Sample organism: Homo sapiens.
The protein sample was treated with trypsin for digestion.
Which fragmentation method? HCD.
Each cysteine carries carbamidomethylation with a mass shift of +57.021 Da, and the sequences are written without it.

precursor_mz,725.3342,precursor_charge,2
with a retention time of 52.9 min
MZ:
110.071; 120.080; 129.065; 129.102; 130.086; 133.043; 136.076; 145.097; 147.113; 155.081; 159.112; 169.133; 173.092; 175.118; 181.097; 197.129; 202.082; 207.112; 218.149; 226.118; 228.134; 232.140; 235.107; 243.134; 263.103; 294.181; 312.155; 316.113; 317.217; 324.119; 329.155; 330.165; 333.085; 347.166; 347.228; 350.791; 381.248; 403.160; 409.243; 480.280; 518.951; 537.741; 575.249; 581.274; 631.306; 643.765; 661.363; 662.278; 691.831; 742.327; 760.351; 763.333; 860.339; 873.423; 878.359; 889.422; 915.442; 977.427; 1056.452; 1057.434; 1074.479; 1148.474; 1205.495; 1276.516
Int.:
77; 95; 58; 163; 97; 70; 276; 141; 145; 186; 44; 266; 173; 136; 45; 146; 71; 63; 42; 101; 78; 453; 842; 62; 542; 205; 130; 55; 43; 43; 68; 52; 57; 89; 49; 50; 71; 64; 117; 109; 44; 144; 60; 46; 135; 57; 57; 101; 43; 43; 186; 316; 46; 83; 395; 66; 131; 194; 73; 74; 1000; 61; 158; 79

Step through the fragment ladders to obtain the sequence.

A neutral mass of 1448.654 Da follows from the precursor at m/z 725.3342 with charge 2+.

y series, reading in from the C-terminus, initial value water plus a proton (19.018):
y1 175.118: +156.100 = R
y2 232.140: +57.022 = G
y3 347.166: +115.026 = a mass that would fit D
y5 575.249: +228.083 = maybe M + P, or N + N; order not shown
y6 662.278: +87.029 = S
y7 763.333: +101.055 = T
y8 878.359: +115.026 = D
y9 977.427: +99.068 = V
y10 1074.479: +97.052 = P
MH+ minus the last y ion: 375.18 = residues not identified by this step

Together the steps give <gap 375.18>PVDTS<gap 228.083><gap 115.026>GR, with each open stretch written as its mass.

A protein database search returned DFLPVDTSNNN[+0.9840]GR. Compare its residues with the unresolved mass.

DFL weighs 375.179, for the gap of 375.18.
NN weighs 228.086, for the gap of 228.083.
N[+0.9840] weighs 115.027, for the gap of 115.026.
Calculated mass 1448.653 Da; observed 1448.654 Da.

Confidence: 98%
Ion assignments: immonium F (120.08) | internal PV-CO (169.13) | y1 (175.12) | internal PV (197.13) | internal SN (202.08) | y2 (232.14) | a2 (235.11) | b2 (263.10) | internal PVD (312.16) | y3-H2O (329.16) | y3 (347.17) | y10++ (537.74) | y5 (575.25) | y6 (662.28) | y7 (763.33) | y8 (878.36) | y9 (977.43) | y10 (1074.48)